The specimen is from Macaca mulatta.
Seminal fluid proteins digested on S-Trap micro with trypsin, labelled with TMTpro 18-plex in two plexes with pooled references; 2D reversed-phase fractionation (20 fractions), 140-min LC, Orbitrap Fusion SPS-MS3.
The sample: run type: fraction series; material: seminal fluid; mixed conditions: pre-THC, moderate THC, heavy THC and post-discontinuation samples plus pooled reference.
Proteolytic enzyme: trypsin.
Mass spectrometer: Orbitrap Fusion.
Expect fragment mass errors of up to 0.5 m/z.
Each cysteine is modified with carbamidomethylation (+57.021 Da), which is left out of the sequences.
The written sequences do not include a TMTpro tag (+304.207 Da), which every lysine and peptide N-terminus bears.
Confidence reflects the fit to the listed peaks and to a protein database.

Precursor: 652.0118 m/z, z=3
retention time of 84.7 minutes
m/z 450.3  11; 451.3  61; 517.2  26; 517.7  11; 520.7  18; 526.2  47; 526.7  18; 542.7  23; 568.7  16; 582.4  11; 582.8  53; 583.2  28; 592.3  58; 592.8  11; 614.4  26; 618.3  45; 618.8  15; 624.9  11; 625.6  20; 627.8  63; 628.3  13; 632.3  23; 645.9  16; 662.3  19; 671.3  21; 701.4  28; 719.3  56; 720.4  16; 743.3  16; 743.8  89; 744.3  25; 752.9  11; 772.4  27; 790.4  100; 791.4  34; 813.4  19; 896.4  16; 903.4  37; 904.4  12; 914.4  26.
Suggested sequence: DMYVTHLASGMLGVR
Assignment confidence: fairly high, 90%
Modifications: only the fixed ones | Formula: C79[13C]7H141N21[15N]2O24S2 | Theoretical neutral mass: 1953.0137 Da | Error: -0.1 ppm | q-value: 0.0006 | Order not fixed by the main ion series: D1-V4, G10-R15
Annotation: 790.4 y8; 719.3 y7; 582.8 b7++; 526.2 b6++; 618.3 b8++; 903.4 y9; 791.4 y8 iso1; 914.4 b5; 632.3 y6; 662.3 b9++; 813.4 b4; 520.7 y10++; 896.4 b5-H2O; 720.4 y7 iso1; 904.4 y9 iso1